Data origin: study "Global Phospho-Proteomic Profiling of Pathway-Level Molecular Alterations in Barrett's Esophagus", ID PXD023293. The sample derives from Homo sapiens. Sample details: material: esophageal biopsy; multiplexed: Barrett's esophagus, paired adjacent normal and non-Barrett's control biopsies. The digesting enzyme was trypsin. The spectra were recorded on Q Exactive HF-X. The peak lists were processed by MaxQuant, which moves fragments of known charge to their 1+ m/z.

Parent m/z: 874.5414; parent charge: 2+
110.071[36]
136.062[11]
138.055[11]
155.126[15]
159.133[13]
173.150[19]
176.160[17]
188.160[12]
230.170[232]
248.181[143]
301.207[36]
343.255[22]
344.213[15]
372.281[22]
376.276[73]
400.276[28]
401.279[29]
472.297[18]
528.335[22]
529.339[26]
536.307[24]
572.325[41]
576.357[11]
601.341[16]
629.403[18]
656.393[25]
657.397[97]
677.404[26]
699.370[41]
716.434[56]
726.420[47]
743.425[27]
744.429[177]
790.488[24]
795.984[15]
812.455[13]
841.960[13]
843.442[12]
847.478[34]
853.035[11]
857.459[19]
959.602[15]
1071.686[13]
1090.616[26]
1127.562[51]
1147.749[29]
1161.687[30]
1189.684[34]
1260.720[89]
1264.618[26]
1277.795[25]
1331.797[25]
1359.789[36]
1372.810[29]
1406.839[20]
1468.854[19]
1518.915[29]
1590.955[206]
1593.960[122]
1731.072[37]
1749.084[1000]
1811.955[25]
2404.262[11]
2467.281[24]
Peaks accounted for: {"whole tag": 230.17, "y1+": 376.28, "y6+": 1147.75, "b8+": 1372.81, "y4+": 677.40, "y5+": 790.49, "b1+": 343.26, "b2+": 472.30, "b3+": 601.34, "b5+": 1071.69, "y3+": 576.36}
Leading candidate: [+229.1629]-LEEK[+229.1629]LTAEK[+229.1629]
Chance of being right: 0.90
Chemical formula: C70[13C]12H141N14[15N]3O23 | Precursor error: -1.0 ppm | Share of listed intensity explained: 14% | Bond coverage: 7 of 8 | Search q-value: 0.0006 | Precursor neutral mass: 1747.068 Da | Order not shown by the fragments: A7-E8